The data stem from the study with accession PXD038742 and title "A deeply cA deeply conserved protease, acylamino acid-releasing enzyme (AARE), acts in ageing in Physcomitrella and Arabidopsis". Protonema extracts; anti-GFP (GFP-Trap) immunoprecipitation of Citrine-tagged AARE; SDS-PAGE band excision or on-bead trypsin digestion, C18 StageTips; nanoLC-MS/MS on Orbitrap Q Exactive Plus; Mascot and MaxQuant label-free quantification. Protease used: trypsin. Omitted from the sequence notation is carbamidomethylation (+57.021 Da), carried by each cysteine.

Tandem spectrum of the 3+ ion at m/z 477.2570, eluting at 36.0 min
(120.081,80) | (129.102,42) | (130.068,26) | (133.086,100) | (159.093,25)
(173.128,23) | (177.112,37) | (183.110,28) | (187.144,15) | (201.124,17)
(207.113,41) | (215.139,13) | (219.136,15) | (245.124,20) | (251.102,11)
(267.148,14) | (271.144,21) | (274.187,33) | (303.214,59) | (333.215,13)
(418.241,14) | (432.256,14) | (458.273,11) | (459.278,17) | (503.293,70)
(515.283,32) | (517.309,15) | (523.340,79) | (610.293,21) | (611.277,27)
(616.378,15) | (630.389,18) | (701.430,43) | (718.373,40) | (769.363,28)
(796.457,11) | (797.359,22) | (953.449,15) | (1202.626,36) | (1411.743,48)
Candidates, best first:
#1 QVERDWLTQVR [90%]
PTMs: none; Formula: C62H100N20O19; Calculated mass: 1428.7474 Da; Mass error: +1.3 ppm; Matched intensity: 21%; Neutral mass: 1428.749 Da
Identified fragments: 159.093 is immonium W | 274.187 is y2 | 503.293 is y4 | 610.293 is b5-H2O | 611.277 is b5-NH3 | 616.378 is y5 | 797.359 is b6-NH3 | 1202.626 is y9